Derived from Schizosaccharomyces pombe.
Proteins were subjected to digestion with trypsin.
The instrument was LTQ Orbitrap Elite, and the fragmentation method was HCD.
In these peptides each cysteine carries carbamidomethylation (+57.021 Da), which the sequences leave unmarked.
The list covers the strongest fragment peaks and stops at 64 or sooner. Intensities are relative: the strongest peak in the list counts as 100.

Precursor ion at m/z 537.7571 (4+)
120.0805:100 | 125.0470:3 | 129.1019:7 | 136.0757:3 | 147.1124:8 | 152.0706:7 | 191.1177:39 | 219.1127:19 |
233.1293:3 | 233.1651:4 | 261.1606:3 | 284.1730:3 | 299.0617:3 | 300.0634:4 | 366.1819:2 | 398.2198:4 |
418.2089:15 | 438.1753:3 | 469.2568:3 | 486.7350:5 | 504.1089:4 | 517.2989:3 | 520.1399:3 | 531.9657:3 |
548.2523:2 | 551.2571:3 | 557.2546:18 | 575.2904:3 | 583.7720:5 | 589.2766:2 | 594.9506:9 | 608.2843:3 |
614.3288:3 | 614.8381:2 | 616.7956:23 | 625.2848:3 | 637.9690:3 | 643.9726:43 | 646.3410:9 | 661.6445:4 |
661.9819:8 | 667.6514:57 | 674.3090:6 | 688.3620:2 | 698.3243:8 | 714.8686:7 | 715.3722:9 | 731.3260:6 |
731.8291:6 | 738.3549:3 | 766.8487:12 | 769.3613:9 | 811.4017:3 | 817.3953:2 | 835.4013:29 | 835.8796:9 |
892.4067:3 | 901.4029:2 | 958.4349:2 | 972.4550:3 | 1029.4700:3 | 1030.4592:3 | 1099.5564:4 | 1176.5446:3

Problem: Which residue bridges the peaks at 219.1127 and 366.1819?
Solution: For a gap of 147.0692, the match is phenylalanine (F), with residue mass 147.0684.

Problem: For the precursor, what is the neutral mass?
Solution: Taking the proton mass 1.00728 off the m/z and then multiplying by 4 gives 2146.999 Da.

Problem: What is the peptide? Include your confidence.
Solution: FAFLHANDPYHPYYQHK
Reliability: 99%
Other contenders: nothing close

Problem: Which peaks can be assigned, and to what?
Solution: 120.0805 imm F, 129.1019 y1-H2O, 136.0757 imm Y, 147.1124 y1, 191.1177 a2, 219.1127 b2, 233.1651 internal FL-CO, 261.1606 internal FL, 284.1730 y2, 366.1819 b3, 398.2198 internal FLH, 418.2089 y6^2, 438.1753 internal HAND, 469.2568 internal AFLH, 486.7350 y7^2, 557.2546 y13^3, 575.2904 y4, 594.9506 y14^3, 608.2843 y9-NH3^2, 616.7956 y9^2, 643.9726 y15^3, 667.6514 y16^3, 674.3090 y10^2, 731.3260 y11^2, 731.8291 y11^2 M+1, 738.3549 y5, 766.8487 y12^2, 835.4013 y6, 1176.5446 b10

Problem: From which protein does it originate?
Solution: Pre-mRNA-splicing factor sap114 (sap114, O13900), residues 73 to 89.